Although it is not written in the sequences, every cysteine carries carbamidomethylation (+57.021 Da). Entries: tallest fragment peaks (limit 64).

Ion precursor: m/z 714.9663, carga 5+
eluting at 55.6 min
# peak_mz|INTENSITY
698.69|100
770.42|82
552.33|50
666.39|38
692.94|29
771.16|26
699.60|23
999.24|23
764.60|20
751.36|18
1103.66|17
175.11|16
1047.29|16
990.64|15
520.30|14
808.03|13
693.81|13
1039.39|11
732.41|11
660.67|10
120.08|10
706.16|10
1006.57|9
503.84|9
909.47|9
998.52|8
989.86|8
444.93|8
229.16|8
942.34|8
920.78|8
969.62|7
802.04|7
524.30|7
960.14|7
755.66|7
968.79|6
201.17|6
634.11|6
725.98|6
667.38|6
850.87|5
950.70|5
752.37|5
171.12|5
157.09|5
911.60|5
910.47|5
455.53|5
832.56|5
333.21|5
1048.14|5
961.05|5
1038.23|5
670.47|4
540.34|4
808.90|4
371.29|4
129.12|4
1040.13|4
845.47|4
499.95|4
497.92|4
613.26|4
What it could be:
- FGQAATM(+15.99)EGIGAIGGTPPAFNRPAPGAEFAPNKRR, probability 90%
Modifications: oxidation on M7 | Molecular formula: C157H244N48O46S | Calculated monoisotopic mass: 3569.7950 Da | Intensity explained: 44% | Backbone bonds with an ion: 12 of 34 | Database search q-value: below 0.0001 | Organism: Mus musculus | Order taken from the database: F1-Q3, A4-G9, I10-A12, P18-E28, P31-R34
Fragment matches: y1 175.11; y5 670.47; y6^2 371.29; y7^2 444.93; y18^2 998.52; y18^3 666.39; y19^2 1047.29; y19^3 698.69; y20^3 732.41; y21^3 751.36; y22^3 770.42; y23^3 808.03; b3 333.21; b9 909.47; y13^2 or b7-NH3 706.16; Imm-F 120.08; b9 13C 910.47

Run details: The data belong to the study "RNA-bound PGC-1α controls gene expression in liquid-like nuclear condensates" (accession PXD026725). Origin (species): Mus musculus. The protease used was trypsin. Fragment masses are of low resolution, good to about 0.5 m/z.